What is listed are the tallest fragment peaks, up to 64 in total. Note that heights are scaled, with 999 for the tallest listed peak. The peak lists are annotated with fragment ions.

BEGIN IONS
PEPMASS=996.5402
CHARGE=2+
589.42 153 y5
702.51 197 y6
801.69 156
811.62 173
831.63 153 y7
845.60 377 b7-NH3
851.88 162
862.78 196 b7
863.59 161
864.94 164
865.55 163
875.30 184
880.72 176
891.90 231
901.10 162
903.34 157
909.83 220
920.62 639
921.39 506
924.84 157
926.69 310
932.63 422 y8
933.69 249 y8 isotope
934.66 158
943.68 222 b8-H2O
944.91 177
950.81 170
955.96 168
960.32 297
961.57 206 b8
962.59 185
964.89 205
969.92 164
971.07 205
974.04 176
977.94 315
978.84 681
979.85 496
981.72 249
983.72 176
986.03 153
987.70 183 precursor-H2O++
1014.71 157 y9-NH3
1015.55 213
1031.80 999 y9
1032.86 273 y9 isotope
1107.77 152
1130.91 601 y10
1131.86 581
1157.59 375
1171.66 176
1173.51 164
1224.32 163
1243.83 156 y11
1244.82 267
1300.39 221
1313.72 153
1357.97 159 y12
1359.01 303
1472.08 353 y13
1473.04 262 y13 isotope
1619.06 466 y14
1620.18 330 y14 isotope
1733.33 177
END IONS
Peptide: M(ox)ILFNNLVVTELVDDIK (confidence 99%)
Modified residues: oxidation on M1
Formula: C90H150N20O28S
Theoretical neutral mass: 1991.0649 Da
Bonds covered: 10 of 16
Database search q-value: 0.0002
Neutral mass: 1991.066 Da

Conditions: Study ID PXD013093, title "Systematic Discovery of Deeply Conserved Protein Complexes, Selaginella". The sample was taken from Selaginella moellendorffii. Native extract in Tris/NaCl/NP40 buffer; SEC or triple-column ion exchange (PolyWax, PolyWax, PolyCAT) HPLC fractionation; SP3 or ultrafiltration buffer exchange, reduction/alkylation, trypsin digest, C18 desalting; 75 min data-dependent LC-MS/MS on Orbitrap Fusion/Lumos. Conditions of this sample: run type: fraction series; material: green tissue; extract: native protein extract, size exclusion chromatography; fraction: SEC fraction 06. Protease used: trypsin. For these measurements the instrument was Orbitrap Fusion Lumos. Fragment m/z values are accurate only to about 0.5.